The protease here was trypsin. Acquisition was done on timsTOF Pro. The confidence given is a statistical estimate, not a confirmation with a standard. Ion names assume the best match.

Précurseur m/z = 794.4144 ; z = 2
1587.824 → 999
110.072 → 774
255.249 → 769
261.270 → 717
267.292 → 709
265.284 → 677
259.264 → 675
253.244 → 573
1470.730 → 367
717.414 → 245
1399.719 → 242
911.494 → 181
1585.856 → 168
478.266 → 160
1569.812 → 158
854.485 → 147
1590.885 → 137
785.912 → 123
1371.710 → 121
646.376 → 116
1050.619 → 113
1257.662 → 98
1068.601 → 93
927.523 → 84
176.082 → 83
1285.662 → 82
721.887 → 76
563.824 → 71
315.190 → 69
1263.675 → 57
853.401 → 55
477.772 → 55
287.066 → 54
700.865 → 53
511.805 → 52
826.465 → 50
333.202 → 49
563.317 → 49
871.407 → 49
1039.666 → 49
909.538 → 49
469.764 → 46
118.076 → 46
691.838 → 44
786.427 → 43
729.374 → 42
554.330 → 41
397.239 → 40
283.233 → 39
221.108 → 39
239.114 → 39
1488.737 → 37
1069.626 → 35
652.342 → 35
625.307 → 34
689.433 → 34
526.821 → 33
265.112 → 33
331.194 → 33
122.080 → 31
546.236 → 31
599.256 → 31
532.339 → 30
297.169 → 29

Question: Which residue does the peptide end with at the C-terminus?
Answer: Residue: valine (V).

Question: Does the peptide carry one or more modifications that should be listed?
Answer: Yes, this peptide has a TMTpro tag on the N-terminus and carbamidomethylation on C9.

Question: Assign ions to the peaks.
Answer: {"871.407": "y(8)", "532.339": "b(2) +[+304.2071]-IN", "646.376": "b(3) +N", "717.414": "b(4) +A", "854.485": "b(5) +H", "478.266": "b(6)++ +T", "1068.601": "b(7) +I", "563.317": "b(8)++ +G", "1285.662": "b(9) +C[+57.0215]", "1399.719": "b(10) +N", "1470.730": "b(11) +A", "853.401": "y(8)-H2O", "1050.619": "b(7)-H2O", "691.838": "b(10)-NH3++", "1257.662": "a(9)", "1371.710": "a(10)", "785.912": "parent-NH3++", "1587.824": "parent", "110.072": "imm(H)"}

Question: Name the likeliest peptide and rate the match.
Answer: {"[+304.2071]-INNAHTIGC[+57.0215]NAV": 0.99}

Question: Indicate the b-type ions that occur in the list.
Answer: b2, b3, b4, b5, b6, b7, b8, b9, b10 and b11.

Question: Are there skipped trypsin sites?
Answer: None present.